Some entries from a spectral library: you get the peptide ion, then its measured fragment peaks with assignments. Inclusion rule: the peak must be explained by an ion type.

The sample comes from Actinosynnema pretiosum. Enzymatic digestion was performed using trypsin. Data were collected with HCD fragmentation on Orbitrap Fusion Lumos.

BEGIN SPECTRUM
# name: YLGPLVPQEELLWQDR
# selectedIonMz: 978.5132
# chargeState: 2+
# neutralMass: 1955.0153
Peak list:
(136.075, 1844) <Y immonium>; (159.091, 817) <W immonium>; (175.119, 2737) <y1>; (249.159, 1201) <a2>; (268.165, 2474) <internal-LGP>; (310.212, 640) <internal-PLV>; (355.161, 1611) <internal-PQE>; (367.233, 592) <internal-GPLV>; (381.249, 630) <internal-LGPL>; (418.205, 568) <y3>;
(484.205, 1971) <internal-PQEE>; (597.288, 1222) <internal-PQEEL>; (604.284, 619) <y4>; (710.369, 835) <internal-PQEELL>; (717.368, 865) <y5>; (830.449, 1334) <y6>; (959.496, 996) <y7>; (1088.547, 854) <y8>; (1313.643, 10000) <y10>; (1412.723, 513) <y11>
END SPECTRUM
Reliability: 99%

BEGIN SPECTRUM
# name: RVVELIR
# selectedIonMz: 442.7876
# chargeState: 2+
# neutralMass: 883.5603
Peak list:
(112.087, 1459) <R-NH3 immonium>; (157.108, 664) <y1-H2O>; (158.092, 2571) <y1-NH3>; (175.119, 10000) <y1>; (239.149, 726) <b2-NH3>; (271.175, 1269) <y2-NH3>; (328.186, 651) <internal-VVE>; (342.203, 597) <internal-VEL>; (355.246, 932) <b3>; (401.285, 1550) <y3>;
(434.271, 2479) <p-NH3²⁺>; (456.294, 1512) <a4>; (467.260, 3781) <b4-NH3>; (484.286, 8116) <b4>; (530.329, 1620) <y4>; (569.375, 2973) <a5>; (580.344, 1640) <b5-NH3>; (597.372, 4182) <b5>; (629.398, 3502) <y5>; (728.465, 3280) <y6>
END SPECTRUM
Reliability: 90%
Lower-ranked matches: RVVELLR (confidence 5%)

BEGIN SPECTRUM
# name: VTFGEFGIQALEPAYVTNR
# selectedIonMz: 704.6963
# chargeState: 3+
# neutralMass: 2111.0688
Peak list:
(101.071, 545) <Q immonium>; (102.055, 480) <E immonium>; (120.081, 1356) <F immonium>; (136.075, 1090) <Y immonium>; (141.102, 991) <internal-PA-CO>; (169.097, 1702) <internal-PA>; (173.128, 866) <a2>; (175.119, 1593) <y1>; (201.123, 751) <b2>; (205.097, 506) <internal-FG>;
(272.136, 609) <y2-NH3>; (289.161, 396) <y2>; (299.171, 538) <internal-GIQ>; (332.159, 1965) <internal-PAY>; (334.139, 1136) <internal-FGE>; (373.186, 685) <y3-NH3>; (390.210, 1436) <y3>; (391.159, 522) <internal-GEFG>; (410.718, 418) <y7²⁺>; (431.229, 532) <internal-PAYV>;
(489.279, 1755) <y4>; (534.255, 393) <b5>; (652.340, 3284) <y5>; (710.354, 392) <a7>; (720.332, 721) <b7-H2O>; (723.377, 2554) <y6>; (738.342, 1162) <b7>; (803.406, 828) <y7-NH3>; (820.429, 10000) <y7>; (833.420, 373) <b8-H2O>;
(851.427, 384) <b8>; (931.465, 591) <y8-H2O>; (949.474, 1818) <y8>; (1062.558, 925) <y9>; (1133.590, 618) <y10>
END SPECTRUM
Reliability: 99%